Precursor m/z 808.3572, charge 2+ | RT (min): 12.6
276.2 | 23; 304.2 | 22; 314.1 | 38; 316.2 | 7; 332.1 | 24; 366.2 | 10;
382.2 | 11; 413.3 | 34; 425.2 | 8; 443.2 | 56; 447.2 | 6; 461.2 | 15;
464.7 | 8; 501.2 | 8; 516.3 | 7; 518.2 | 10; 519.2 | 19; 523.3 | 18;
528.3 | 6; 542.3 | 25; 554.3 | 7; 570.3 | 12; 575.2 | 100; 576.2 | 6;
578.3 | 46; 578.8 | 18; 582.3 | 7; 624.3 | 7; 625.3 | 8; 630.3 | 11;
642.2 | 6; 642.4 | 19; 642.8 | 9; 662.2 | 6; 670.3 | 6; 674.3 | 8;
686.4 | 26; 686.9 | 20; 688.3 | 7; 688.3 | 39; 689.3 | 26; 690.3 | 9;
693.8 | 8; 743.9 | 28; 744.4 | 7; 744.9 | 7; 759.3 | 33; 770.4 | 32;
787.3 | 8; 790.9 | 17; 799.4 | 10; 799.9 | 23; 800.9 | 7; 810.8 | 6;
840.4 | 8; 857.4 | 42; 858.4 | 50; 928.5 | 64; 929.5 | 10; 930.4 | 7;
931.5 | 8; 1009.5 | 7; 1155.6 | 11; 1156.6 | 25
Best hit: (ac)-SDSEGGLASEVEHEK 99%
Explained intensity: 63%
Cleavages seen: 12 of 14
Protein's organism: Saccharomyces cerevisiae
Precursor neutral mass: 1614.700 Da
Stretches of unproven order: E10-V11, E14-K15
Identified fragments: 276.2 is y2, 413.3 is y3, 542.3 is y4, 770.4 is y6, 857.4 is y7, 928.5 is y8, 464.7 is y8^2, 1155.6 is y11, 578.3 is y11^2, 642.8 is y12^2, 686.4 is y13^2, 743.9 is y14^2, 332.1 is b3, 461.2 is b4, 518.2 is b5, 575.2 is b6, 688.3 is b7, 759.3 is b8, 624.3 is y5-17, 840.4 is y7-17, 314.1 is b3-18, 443.2 is b4-18, 501.2 is b5-17, 670.3 is b7-18, 304.2 is a3, 799.4 is precursor-18^2, 576.2 is b6 isotope, 929.5 is y8 isotope

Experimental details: This sample is of Saccharomyces cerevisiae origin. Label-free proteomics of vacuoles isolated from wild-type and vps35Δ (retromer-deficient) Saccharomyces cerevisiae BY4741 cells harvested at stationary phase. The aim is to identify retromer cargoes that accumulate on vacuoles when retromer fails and that promote vacuolar membrane curvature linked to lipid droplet degradation. Recorded for this sample: strain: BY4741; material: isolated vacuoles; genotype: vps35 deletion; time: stationary phase. Peptides were produced with trypsin as the protease. Low-resolution MS/MS; allow 0.5 m/z on fragment masses.